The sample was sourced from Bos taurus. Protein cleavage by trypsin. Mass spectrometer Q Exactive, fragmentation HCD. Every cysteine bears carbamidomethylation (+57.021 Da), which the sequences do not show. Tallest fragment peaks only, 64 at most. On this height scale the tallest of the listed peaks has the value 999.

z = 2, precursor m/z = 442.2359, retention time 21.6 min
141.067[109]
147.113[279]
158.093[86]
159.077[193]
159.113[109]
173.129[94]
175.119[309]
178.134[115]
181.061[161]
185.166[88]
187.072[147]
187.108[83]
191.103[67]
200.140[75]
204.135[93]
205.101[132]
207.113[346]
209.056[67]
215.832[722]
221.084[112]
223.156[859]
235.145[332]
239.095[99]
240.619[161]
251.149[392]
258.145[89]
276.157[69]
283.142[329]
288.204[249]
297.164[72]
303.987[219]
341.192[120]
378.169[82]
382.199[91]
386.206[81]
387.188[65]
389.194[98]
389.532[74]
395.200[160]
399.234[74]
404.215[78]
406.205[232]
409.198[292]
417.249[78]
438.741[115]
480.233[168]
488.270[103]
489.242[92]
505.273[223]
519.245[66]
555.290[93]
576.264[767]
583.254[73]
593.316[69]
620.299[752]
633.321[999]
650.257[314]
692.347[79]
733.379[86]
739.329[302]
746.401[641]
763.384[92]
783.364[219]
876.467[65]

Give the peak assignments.
y_5 (633.32), a_2 (223.16), y_6 (746.40), b_2 (251.15), y_1 (175.12), y_2 (288.20), y_1-NH3 (158.09), y_3 (417.25), y_3-H2O (399.23)

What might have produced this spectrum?
  HISEELR, 95%
Another precursor seems to contribute: VYDVSSGR (2+), giving b_3 (378.17), y_4 (406.21), y_5 (505.27), y_6 (620.30), y_7 (783.36)